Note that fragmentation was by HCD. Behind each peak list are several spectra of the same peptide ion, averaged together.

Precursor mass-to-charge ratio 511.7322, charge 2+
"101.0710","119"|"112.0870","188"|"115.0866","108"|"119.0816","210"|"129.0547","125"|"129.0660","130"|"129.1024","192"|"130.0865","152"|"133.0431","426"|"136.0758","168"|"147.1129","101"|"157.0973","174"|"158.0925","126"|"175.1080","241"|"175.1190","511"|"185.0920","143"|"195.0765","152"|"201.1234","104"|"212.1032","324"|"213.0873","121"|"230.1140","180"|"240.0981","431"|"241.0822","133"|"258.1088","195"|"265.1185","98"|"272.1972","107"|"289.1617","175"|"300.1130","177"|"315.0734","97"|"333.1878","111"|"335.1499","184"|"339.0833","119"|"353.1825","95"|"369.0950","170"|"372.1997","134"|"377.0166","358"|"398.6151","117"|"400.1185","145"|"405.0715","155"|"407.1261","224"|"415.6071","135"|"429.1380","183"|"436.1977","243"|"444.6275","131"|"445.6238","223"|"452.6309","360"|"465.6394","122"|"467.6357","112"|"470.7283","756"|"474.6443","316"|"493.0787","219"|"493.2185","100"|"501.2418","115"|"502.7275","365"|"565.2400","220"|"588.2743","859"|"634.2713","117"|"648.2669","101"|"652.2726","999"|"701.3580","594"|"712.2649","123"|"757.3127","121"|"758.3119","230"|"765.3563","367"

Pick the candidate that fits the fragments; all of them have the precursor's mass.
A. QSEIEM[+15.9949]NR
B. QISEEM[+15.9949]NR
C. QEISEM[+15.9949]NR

Answer: C (QEISEM[+15.9949]NR). Looking at matched b and y ions, we get 4 for A, 4 for B and 7 for C.

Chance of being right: 0.99
Ions assigned: a1 101.0710 | imm(R-NH3) 112.0870 | y1-NH3 158.0925 | y1 175.1190 | a2 230.1140 | b2-H2O 240.0981 | b2-NH3 241.0822 | b2 258.1088 | y2 289.1617 | b3-H2O 353.1825 | y3-CH4SO 372.1997 | y3 436.1977 | y4-CH4SO 501.2418 | precursor-H2O++ 502.7275 | y4 565.2400 | y5-CH4SO 588.2743 | y5 652.2726 | y6-CH4SO 701.3580 | y6 765.3563